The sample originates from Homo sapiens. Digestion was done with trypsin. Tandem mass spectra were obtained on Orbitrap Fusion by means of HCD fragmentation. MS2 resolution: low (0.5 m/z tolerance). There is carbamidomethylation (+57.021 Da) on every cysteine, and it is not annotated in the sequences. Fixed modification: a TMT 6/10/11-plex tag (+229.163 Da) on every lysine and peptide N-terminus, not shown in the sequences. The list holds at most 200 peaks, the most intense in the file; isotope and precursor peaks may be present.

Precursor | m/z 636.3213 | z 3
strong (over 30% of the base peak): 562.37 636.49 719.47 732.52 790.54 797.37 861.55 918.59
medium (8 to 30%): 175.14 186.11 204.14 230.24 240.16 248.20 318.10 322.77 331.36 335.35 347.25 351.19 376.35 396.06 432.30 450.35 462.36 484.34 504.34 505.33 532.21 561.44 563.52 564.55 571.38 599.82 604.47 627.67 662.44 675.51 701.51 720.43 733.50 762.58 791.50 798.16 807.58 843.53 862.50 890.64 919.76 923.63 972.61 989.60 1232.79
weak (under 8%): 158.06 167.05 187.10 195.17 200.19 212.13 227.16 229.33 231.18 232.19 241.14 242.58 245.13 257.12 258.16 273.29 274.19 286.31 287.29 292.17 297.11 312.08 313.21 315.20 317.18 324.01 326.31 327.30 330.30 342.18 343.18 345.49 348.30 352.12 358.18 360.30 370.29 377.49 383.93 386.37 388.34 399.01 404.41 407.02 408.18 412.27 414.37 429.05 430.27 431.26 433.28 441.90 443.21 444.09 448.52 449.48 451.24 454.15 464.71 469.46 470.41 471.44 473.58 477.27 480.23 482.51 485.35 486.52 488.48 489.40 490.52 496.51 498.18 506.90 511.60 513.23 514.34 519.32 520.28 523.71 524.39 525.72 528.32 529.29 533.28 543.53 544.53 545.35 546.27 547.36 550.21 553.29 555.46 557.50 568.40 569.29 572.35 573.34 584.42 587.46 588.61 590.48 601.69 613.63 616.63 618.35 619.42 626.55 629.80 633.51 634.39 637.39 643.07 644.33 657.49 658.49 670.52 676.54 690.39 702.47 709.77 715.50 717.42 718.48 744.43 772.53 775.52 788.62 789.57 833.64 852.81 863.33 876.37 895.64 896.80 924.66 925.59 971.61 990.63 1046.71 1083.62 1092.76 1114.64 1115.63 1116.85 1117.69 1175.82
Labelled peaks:
175.14,y1
335.35,y2
505.33,y4
562.37,y5
675.51,y6
732.52,y7
861.55,y8
989.60,y9
1117.69,y10
331.36,b1
432.30,b2
561.44,b3
662.44,b4
719.47,b5
790.54,b6
918.59,b7
1046.71,b8
1232.79,b10
545.35,y5-NH3
414.37,b2-H2O
701.51,b5-H2O
772.53,b6-H2O
404.41,a2
563.52,y5 iso1
676.54,y6 iso1
702.47,b5-H2O iso1
720.43,b5 iso1
733.50,y7 iso1
791.50,b6 iso1
862.50,y8 iso1
919.76,b7 iso1
990.63,y9 iso1
Assignment: TTETGAQQEGIGGLCR (firm)
Modifications: only the fixed ones; Chemical formula: C74[13C]4H132N23[15N]O29S; Mass error: +0.2 ppm; Share of listed intensity explained: 34%; Bond coverage: 14 of 15; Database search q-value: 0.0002; Protein's organism: Homo sapiens; Neutral mass: 1905.942 Da